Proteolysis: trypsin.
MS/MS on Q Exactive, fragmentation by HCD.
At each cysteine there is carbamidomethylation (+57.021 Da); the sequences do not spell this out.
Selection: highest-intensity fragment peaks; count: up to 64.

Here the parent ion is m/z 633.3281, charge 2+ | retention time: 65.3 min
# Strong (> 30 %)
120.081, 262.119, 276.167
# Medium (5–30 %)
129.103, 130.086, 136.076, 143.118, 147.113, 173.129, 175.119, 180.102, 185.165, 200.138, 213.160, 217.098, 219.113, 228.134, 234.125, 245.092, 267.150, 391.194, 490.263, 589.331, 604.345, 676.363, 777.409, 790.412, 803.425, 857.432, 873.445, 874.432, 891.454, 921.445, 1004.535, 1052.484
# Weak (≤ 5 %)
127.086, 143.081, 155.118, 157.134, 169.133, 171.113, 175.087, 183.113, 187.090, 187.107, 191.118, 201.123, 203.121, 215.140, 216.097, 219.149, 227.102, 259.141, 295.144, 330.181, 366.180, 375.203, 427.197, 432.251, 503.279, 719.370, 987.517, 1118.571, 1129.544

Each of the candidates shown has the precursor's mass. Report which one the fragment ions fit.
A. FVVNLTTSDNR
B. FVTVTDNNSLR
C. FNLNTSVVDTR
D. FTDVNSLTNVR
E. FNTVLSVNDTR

C, that is, FNLNTSVVDTR. For the b and y ions, the match counts are 2 for A, 2 for B, 12 for C, 3 for D and 6 for E.

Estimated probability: 0.99
Assignments:
  120.08 imm(F)
  276.17 y2
  262.12 b2
  891.45 y8
  1004.54 y9
  245.09 b2-NH3
  676.36 y6
  777.41 y7
  175.12 y1
  490.26 y4
  589.33 y5
  200.14 int. NL-CO
  228.13 int. NL
  874.43 y8-NH3
  234.13 a2
  873.45 y8-H2O
  391.19 y3
  375.20 b3
  987.52 y9-NH3
  187.11 int. SV
  216.10 int. NT
  259.14 y2-NH3
  1118.57 y10